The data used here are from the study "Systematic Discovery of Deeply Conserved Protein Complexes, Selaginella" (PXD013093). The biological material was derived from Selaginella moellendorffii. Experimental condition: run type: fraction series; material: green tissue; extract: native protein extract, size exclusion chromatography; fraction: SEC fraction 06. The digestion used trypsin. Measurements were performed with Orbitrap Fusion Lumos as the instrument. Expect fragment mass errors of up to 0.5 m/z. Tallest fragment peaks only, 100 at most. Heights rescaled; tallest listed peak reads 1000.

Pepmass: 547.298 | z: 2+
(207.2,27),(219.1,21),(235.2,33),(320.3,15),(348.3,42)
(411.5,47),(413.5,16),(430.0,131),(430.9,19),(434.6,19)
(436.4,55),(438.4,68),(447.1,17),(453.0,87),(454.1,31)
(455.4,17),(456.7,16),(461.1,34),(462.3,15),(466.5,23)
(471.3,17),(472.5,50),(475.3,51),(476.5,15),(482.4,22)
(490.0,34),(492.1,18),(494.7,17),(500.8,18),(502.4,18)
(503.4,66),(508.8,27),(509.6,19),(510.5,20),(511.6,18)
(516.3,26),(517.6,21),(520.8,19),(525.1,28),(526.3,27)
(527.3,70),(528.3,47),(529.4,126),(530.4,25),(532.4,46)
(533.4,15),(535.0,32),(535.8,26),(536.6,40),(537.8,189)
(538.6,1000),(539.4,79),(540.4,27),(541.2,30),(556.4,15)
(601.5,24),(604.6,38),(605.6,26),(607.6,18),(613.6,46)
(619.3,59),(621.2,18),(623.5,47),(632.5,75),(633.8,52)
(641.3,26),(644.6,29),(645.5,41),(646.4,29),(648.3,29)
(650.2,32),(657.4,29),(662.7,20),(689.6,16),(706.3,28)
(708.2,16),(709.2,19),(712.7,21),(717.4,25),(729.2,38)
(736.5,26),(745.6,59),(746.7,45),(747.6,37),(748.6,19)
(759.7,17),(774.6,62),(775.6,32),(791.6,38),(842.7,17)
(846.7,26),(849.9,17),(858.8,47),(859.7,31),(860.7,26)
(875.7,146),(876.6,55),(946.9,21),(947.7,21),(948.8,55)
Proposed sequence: AFTGLEGAISK
How sure: 99%
Calculated mass: 1092.5815 Da
Cleavages seen: 4 of 10
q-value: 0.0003
Observed mass: 1092.581 Da
Residues the ladder does not order: A1-F2, L5-E6, G7-K11
Peak identities: b2 = 219.1, y5 = 475.3, y5 M+1 = 476.5, parent-H2O 2+ = 538.6, b6 = 619.3, y7 = 717.4, y8 = 774.6, y8 M+1 = 775.6, y9 = 875.7, y9 M+1 = 876.6